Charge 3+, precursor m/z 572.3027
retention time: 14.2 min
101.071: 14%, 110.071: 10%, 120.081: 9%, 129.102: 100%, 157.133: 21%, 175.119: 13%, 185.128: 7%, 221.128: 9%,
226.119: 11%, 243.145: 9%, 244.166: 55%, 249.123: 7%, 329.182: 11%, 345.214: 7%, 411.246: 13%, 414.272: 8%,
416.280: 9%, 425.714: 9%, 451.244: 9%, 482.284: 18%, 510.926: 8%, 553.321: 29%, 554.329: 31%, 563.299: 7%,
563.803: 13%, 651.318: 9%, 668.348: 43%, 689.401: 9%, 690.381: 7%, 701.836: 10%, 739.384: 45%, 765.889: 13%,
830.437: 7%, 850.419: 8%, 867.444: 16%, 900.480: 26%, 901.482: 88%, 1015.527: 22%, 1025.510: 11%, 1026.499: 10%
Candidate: ALKTFEGTQADAAHVR [99%]
Modifications: none | Formula: C74H119N23O24 | Monoisotopic mass: 1713.8798 Da | Mass error: +3.8 ppm | Share of listed intensity explained: 45% | Bonds covered: 11 of 15 | Protein match: DUF7088 domain-containing protein (Amuc_0005, B2UL63) | Position in protein: 155-170 | Taxon: Akkermansia muciniphila
Peak annotations: 101.071: immonium Q; 110.071: immonium H; 120.081: immonium F; 157.133: a2; 175.119: y1; 185.128: b2; 221.128: internal TF-CO; 249.123: internal TF; 411.246: y3; 414.272: b4; 425.714: y8-NH3++; 482.284: y4; 510.926: y14+++; 553.321: y5; 651.318: y12++; 668.348: y6; 690.381: b6; 701.836: y13++; 739.384: y7; 765.889: y14++; 830.437: b8-H2O; 850.419: y8-NH3; 867.444: y8; 1025.510: y10

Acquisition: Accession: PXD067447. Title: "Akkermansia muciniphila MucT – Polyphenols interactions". Sample organism: Akkermansia muciniphila ATCC BAA-835. Recorded for this sample: strain: MucT (ATCC BAA-835); material: cells; medium: basal medium; treatment: vehicle control; time: 12 h. Proteins were digested with trypsin. For these measurements the instrument was Orbitrap Exploris 480 and fragmentation was done by HCD.